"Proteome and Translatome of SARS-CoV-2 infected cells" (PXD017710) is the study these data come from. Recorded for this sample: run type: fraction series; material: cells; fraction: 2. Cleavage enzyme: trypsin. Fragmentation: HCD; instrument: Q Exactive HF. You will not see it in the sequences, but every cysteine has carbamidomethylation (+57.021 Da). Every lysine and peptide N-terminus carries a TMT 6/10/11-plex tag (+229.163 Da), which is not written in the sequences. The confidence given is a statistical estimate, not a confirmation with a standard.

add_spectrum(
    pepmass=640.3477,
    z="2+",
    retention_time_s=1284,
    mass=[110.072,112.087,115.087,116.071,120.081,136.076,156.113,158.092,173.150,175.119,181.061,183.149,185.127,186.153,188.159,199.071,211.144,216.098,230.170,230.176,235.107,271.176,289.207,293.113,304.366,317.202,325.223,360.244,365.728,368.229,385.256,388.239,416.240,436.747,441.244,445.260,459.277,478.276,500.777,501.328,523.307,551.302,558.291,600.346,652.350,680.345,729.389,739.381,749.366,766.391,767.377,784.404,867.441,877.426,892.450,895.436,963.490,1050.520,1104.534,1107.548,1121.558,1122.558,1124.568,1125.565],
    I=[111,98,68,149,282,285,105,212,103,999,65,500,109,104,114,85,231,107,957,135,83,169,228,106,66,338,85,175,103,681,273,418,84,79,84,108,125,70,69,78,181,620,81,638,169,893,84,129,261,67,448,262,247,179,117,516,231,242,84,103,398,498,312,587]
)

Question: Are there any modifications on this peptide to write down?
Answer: No, none to report.

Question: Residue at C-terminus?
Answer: The residue is arginine (R).

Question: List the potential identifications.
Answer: {"SAYESQPIR": "99%"}

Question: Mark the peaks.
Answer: y1 175.119 | whole tag 230.170 | b4 680.345 | y3-NH3 368.229 | y5 600.346 | b3 551.302 | b6 895.436 | int PI-CO 183.149 | b5 767.377 | b2 388.239 | b1 317.202 | immonium Y 136.076 | y3 385.256 | b5-H2O 749.366 | a6 867.441 | int PI 211.144 | y8 963.490 | a1 289.207 | y1-NH3 158.092 | a3 523.307 | b6-H2O 877.426 | a2 360.244 | a4 652.350 | y2-NH3 271.176 | a5 739.381 | y7 892.450 | int SQ 216.098 | int YE 293.113 | immonium R-NH3 112.087 | y6 729.389 | int AY 235.107

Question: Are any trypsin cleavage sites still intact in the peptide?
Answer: The peptide contains none.

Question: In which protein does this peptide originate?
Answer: Small ribosomal subunit protein mS39 (PTCD3, Q96EY7), residues 557 to 565.